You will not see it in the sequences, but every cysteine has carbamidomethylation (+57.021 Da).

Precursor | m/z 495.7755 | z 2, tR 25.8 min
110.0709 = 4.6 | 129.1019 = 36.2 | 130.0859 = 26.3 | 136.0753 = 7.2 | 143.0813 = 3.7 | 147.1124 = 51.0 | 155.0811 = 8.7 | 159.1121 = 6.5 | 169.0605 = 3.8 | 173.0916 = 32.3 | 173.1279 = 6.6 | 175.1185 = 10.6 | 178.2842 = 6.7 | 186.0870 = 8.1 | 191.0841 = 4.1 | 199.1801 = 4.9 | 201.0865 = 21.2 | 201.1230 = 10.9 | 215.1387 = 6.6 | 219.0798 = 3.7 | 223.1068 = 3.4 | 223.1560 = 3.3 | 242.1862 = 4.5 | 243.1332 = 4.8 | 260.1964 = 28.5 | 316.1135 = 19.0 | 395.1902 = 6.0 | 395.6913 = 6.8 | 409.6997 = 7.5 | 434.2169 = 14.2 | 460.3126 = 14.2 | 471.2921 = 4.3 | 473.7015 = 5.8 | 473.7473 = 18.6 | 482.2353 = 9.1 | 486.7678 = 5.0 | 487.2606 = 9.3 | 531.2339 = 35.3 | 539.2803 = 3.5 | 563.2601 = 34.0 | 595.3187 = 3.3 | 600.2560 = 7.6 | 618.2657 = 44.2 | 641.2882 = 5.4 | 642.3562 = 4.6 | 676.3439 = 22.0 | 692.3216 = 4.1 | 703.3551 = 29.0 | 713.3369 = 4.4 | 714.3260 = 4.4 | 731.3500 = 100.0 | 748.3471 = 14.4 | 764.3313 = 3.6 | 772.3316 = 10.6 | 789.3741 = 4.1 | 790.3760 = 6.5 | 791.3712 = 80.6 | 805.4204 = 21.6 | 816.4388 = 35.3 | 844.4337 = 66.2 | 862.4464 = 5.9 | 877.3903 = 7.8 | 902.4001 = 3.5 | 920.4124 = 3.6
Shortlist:
- RCVDSLLK (prob. 99%)
Molecular formula: C41H75N13O13S | Precursor mass error: +3.7 ppm | Share of listed intensity explained: 52% | Organism: Homo sapiens | Order not fixed by the main ion series: R1-D4
Fragment assignments:
110.0709 = 4.6 [?] | 129.1019 = 36.2 [y1-H2O+] | 130.0859 = 26.3 [y1-NH3+] | 136.0753 = 7.2 [?] | 143.0813 = 3.7 [?] | 147.1124 = 51.0 [y1+] | 155.0811 = 8.7 [?] | 159.1121 = 6.5 [?] | 169.0605 = 3.8 [?] | 173.0916 = 32.3 [?] | 173.1279 = 6.6 [int SL-CO] | 175.1185 = 10.6 [?] | 178.2842 = 6.7 [?] | 186.0870 = 8.1 [?] | 191.0841 = 4.1 [?] | 199.1801 = 4.9 [?] | 201.0865 = 21.2 [?] | 201.1230 = 10.9 [int SL] | 215.1387 = 6.6 [?] | 219.0798 = 3.7 [?] | 223.1068 = 3.4 [?] | 223.1560 = 3.3 [?] | 242.1862 = 4.5 [y2-H2O+] | 243.1332 = 4.8 [?] | 260.1964 = 28.5 [y2+] | 316.1135 = 19.0 [?] | 395.1902 = 6.0 [?] | 395.6913 = 6.8 [?] | 409.6997 = 7.5 [?] | 434.2169 = 14.2 [?] | 460.3126 = 14.2 [y4+] | 471.2921 = 4.3 [?] | 473.7015 = 5.8 [?] | 473.7473 = 18.6 [?] | 482.2353 = 9.1 [?] | 486.7678 = 5.0 [parent-H2O++] | 487.2606 = 9.3 [parent-NH3++] | 531.2339 = 35.3 [b4+] | 539.2803 = 3.5 [?] | 563.2601 = 34.0 [?] | 595.3187 = 3.3 [?] | 600.2560 = 7.6 [b5-H2O+] | 618.2657 = 44.2 [b5+] | 641.2882 = 5.4 [?] | 642.3562 = 4.6 [?] | 676.3439 = 22.0 [?] | 692.3216 = 4.1 [?] | 703.3551 = 29.0 [a6+] | 713.3369 = 4.4 [b6-H2O+] | 714.3260 = 4.4 [b6-NH3+] | 731.3500 = 100.0 [b6+] | 748.3471 = 14.4 [?] | 764.3313 = 3.6 [?] | 772.3316 = 10.6 [?] | 789.3741 = 4.1 [?] | 790.3760 = 6.5 [?] | 791.3712 = 80.6 [?] | 805.4204 = 21.6 [?] | 816.4388 = 35.3 [a7+] | 844.4337 = 66.2 [b7+] | 862.4464 = 5.9 [?] | 877.3903 = 7.8 [?] | 902.4001 = 3.5 [?] | 920.4124 = 3.6 [?]

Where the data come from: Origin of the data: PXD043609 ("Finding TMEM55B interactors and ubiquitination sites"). Derived from Homo sapiens. Sample conditions: strain: U2OS; material: cells; genotype: overexpression of TMEM55B-GFP; extract: GFP immunoprecipitation, gel bands. Digestion protease: trypsin. MS/MS on Orbitrap Fusion Lumos, fragmentation by HCD.